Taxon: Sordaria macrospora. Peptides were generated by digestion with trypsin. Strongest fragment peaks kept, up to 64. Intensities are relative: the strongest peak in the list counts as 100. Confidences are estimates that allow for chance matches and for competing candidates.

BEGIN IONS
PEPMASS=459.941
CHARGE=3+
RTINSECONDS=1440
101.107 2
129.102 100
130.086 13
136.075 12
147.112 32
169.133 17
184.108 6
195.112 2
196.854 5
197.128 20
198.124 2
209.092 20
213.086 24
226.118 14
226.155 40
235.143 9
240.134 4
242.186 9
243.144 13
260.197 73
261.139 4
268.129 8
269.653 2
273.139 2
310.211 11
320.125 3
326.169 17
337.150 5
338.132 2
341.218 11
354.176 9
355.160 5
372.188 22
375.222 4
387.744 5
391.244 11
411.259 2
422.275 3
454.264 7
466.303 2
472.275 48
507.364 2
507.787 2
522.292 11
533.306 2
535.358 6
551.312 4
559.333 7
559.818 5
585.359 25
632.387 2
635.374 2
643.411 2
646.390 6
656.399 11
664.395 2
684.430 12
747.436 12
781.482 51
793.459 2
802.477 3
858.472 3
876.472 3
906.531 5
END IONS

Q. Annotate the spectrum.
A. Imm-K 101.107, y1-H2O+ 129.102, y1-NH3+ 130.086, y1+ 147.112, PV-CO internal 169.133, PV internal 197.128, PD internal 213.086, b2-NH3+ 226.118, PK internal 226.155, y2-H2O+ 242.186, b2+ 243.144, y2+ 260.197, PVL internal 310.211, LPD internal 326.169, b3-H2O+ 354.176, b3-NH3+ 355.160, b3+ 372.188, y3+ 375.222, y7++ 391.244, PKPV internal 422.275, prec-NH3+++ 454.264, y4+ 472.275, PVLPD internal 522.292, PKPVL internal 535.358, y10-H2O++ 559.333, b10++ 559.818, y5+ 585.359, y11++ 632.387, PVLPDL internal 635.374, y6+ 684.430, y7+ 781.482, b7+ 793.459, b8+ 906.531

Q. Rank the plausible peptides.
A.
#1 NKEPKPVLPDLK (very high)

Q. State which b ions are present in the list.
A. b2, b3, b7, b8 and b10.

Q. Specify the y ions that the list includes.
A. y1, y2, y3, y4, y5, y6, y7 and y11.

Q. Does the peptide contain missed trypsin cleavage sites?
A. 1 missed, following K2.